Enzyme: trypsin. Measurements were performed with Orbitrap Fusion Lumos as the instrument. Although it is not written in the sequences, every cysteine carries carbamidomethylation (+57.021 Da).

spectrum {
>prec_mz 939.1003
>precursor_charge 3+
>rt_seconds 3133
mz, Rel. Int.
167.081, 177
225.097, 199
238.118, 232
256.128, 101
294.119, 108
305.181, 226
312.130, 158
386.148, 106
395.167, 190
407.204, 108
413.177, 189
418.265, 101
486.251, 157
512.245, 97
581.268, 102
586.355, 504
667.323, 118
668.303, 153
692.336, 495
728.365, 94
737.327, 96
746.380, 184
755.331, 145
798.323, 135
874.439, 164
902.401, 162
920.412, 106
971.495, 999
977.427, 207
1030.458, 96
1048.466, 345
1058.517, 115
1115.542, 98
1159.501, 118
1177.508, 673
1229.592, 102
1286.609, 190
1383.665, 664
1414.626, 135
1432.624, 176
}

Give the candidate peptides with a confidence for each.
SHSISSSSFGAEPSAPGGGGSPGACPALGTK [firm, 99%]

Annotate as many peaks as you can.
ion	m/z
b2	225.097
internal-PSA-H2O	238.118
internal-PSA	256.128
b3-H2O	294.119
y3	305.181
b3	312.130
internal-PGAC	386.148
b4-H2O	407.204
internal-PGGGGS	413.177
y4	418.265
y10++	486.251
b5	512.245
b6-H2O	581.268
y6	586.355
b7-H2O	668.303
y16++	692.336
y7	746.380
b8-H2O	755.331
y9	874.439
b9-H2O	902.401
b9	920.412
y10	971.495
b10	977.427
b11-H2O	1030.458
b11	1048.466
y11	1058.517
y12	1115.542
b12-H2O	1159.501
b12	1177.508
y14	1229.592
y15	1286.609
y16	1383.665
b15-H2O	1414.626
b15	1432.624

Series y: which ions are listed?
y3, y4, y6, y7, y9, y10, y11, y12, y14, y15 and y16.

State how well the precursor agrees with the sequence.
Calculated m/z 939.1032 implies an error of -3.1 ppm.

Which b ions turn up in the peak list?
b2, b3, b5, b9, b10, b11, b12 and b15.

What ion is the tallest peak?
Peak at m/z 971.495, assigned y10: the last 10 residues (PGACPALGTK), charge 1+.